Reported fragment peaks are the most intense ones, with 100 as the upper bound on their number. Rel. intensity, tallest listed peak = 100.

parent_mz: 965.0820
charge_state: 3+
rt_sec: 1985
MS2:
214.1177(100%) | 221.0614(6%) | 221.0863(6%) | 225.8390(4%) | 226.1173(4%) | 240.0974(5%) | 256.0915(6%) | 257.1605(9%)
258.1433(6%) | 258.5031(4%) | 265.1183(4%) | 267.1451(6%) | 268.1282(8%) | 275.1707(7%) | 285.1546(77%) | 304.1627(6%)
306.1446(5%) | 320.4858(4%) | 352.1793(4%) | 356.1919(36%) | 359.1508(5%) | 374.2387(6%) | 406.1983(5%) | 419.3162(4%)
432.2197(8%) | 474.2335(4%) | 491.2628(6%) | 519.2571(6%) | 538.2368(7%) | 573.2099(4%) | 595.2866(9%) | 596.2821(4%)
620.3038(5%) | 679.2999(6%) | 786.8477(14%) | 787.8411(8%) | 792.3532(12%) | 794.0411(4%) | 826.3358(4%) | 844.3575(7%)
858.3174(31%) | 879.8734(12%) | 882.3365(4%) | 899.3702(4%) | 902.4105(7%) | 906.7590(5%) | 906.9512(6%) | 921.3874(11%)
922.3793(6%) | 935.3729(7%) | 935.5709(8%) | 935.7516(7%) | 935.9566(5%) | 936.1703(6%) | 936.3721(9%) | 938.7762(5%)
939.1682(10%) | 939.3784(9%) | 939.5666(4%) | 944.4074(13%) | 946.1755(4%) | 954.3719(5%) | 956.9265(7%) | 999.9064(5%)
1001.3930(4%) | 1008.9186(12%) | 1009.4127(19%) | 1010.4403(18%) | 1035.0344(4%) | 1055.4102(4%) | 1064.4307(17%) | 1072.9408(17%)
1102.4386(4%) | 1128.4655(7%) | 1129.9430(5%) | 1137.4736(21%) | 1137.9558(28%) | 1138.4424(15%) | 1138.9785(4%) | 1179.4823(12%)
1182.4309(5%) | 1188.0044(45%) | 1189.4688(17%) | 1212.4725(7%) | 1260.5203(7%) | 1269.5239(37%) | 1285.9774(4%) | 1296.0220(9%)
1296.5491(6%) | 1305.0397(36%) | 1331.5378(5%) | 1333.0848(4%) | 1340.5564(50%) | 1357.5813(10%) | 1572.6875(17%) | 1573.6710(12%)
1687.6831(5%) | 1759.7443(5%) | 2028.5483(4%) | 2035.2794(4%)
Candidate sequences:
#1 GNEPVYTSTQEDCINSCCSTKNISGDK (weak)
Neutral mass: 2892.224 Da
Assigned peaks: 406.1983 = y4+ | 1572.6875 = y15+ | 786.8477 = y15++ | 1687.6831 = y16+ +D | 844.3575 = y16++ | 1188.0044 = b22++ | 1179.4823 = b22-NH3++

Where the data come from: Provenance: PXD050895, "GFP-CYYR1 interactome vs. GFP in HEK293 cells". Organism of origin: Homo sapiens. Sample details: strain: HEK293; material: cell lysate; extract: GFP-Trap affinity pull-down. Proteins were cut into peptides with trypsin. Acquisition: HCD on Q Exactive HF-X.